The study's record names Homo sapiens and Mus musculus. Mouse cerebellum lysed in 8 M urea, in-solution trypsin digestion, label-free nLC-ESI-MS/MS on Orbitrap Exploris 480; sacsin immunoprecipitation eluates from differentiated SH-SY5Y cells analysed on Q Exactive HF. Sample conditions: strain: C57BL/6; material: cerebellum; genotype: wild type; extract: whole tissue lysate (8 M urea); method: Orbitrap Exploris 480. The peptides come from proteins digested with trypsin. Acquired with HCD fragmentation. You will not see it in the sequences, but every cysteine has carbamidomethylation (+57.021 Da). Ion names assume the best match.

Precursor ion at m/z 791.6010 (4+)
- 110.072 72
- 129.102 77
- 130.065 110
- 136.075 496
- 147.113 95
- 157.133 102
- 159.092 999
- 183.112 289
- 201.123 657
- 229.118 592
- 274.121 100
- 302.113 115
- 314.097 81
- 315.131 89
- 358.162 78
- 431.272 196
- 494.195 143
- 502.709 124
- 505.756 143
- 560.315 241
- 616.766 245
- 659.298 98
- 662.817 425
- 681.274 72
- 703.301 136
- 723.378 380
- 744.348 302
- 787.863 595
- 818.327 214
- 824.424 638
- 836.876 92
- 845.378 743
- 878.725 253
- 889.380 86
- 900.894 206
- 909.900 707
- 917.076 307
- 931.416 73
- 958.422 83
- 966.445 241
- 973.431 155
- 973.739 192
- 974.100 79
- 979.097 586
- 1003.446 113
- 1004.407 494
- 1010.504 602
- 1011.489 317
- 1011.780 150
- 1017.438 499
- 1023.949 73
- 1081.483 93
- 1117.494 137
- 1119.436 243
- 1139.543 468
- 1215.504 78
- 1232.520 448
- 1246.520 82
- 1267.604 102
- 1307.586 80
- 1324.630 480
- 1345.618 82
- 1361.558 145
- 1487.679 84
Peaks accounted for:
* 147.113 = y1+
* 431.272 = y3+
* 560.315 = y4+
* 723.378 = y5+
* 824.424 = y6+
* 1010.504 = y7+
* 505.756 = y7++
* 1139.543 = y8+
* 1267.604 = y9+
* 1324.630 = y10+
* 662.817 = y10++
* 1487.679 = y11+
* 744.348 = y11++
* 787.863 = y12++
* 845.378 = y13++
* 909.900 = y14++
* 966.445 = y15++
* 1023.949 = y16++
* 878.725 = y21+++
* 917.076 = y22+++
* 979.097 = y23+++
* 1017.438 = y24+++
* 229.118 = b2+
* 1003.446 = b8+
* 1117.494 = b9+
* 1232.520 = b10+
* 616.766 = b10++
* 129.102 = y1-H2O+
* 1307.586 = y10-NH3+
* 900.894 = y14-H2O++
* 1004.407 = b17-NH3++
* 201.123 = a2+
* 302.113 = DW internal
* 315.131 = GQE internal
* 358.162 = DLE internal
* 136.075 = immonium Y
* 159.092 = immonium W
Potential peptides:
- LDWDDRTTNDLEDSYGQEWTYEQRK [0.99]
Chemical formula: C136H195N37O51; Calculated monoisotopic mass: 3162.3803 Da; Mass error: -1.7 ppm; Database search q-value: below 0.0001; Species: Mus musculus; Stretches of unproven order: D5-T8, Q23-R24